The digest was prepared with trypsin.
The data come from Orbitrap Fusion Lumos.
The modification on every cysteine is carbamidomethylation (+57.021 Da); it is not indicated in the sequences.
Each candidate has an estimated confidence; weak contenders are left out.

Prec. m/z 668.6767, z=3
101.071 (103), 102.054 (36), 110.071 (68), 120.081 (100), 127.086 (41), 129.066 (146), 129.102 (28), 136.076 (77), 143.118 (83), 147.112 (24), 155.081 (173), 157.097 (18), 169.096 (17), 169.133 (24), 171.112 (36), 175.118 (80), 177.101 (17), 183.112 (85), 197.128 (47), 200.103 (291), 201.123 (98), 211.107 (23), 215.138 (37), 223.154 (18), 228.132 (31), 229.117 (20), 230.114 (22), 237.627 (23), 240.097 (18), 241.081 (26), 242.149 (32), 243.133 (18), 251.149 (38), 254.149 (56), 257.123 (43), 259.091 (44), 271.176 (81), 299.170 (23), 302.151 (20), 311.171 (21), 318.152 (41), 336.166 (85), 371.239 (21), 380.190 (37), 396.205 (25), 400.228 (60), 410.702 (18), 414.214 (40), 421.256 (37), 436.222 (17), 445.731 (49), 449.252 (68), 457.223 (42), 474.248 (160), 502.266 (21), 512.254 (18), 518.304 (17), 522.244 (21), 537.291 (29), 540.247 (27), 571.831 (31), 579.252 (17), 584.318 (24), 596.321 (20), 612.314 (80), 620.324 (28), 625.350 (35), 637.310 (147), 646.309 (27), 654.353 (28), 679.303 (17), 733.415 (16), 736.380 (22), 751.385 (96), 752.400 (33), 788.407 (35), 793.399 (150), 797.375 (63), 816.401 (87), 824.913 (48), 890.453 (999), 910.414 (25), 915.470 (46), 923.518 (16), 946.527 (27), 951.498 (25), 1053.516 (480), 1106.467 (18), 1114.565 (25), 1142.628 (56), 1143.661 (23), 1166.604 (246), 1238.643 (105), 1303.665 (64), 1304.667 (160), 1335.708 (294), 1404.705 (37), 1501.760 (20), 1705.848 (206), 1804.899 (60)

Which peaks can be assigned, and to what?
101.071,a(2)
110.071,Imm-H
120.081,Imm-F
127.086,int. PG-CO
129.066,b(2)
129.102,int. VG-CO
136.076,Imm-Y
143.118,int. AV-CO
155.081,int. PG
157.097,int. VG
169.096,int. PA
171.112,int. AV
175.118,y(1)
200.103,b(3)
223.154,int. HL-CO
228.132,int. AVG
229.117,y(4)-NH3 2+
237.627,y(4) 2+
242.149,int. AAV
251.149,int. HL
254.149,int. PGV
271.176,a(4)
299.170,b(4)
302.151,int. GFP
318.152,int. PTH-H2O
336.166,int. PTH
414.214,int. HLY
445.731,y(8) 2+
449.252,int. PTHL
457.223,y(4)-NH3
474.248,y(4)
612.314,int. PTHLY
637.310,y(5)
736.380,y(6)
751.385,y(13) 2+
793.399,y(7)
816.401,y(14)-NH3 2+
824.913,y(14) 2+
890.453,y(8)
951.498,b(10)
1053.516,y(9)
1114.565,b(11)
1166.604,y(10)
1303.665,y(11)
1404.705,y(12)
1501.760,y(13)
1705.848,y(15)

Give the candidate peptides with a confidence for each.
GAAVGFPTHLYPGVYPAMR [0.99]